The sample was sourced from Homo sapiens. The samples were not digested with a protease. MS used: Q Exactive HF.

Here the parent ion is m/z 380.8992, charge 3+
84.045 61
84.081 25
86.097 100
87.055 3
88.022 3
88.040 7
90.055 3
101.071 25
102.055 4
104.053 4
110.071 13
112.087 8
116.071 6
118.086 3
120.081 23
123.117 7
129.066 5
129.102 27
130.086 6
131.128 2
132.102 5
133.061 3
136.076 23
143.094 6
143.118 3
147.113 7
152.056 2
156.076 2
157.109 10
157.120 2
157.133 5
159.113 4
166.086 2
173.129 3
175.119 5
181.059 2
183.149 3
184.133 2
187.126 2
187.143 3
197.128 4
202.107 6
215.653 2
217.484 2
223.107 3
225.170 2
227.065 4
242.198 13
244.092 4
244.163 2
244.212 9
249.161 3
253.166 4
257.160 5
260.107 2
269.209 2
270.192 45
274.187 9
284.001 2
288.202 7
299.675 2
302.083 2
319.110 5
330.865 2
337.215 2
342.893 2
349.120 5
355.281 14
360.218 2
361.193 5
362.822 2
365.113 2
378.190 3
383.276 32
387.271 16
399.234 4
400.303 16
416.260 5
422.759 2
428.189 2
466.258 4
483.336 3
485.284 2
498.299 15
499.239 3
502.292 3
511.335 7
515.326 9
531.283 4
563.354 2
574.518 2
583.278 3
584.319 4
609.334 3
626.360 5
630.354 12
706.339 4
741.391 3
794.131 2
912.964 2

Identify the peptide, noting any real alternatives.
RLLQDQLRV - almost certain, 99%

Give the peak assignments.
imm L/I = 86.097, imm Q-NH3 = 84.045, b2 = 270.192, b3 = 383.276, imm Q = 101.071, y3 = 387.271, y4-NH3 = 498.299, a3 = 355.281, a2 = 242.198, y5 = 630.354, y2 = 274.187, y4 = 515.326, imm R-NH3 = 112.087, imm D = 88.040, b4 = 511.335, y2-NH3 = 257.160, b5 = 626.360, b2-NH3 = 253.166, y1 = 118.086, b5-NH3 = 609.334, y6-NH3 = 741.391, a4 = 483.336

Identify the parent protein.
Myosin phosphatase Rho-interacting protein (MPRIP, Q6WCQ1), residues 698 to 706.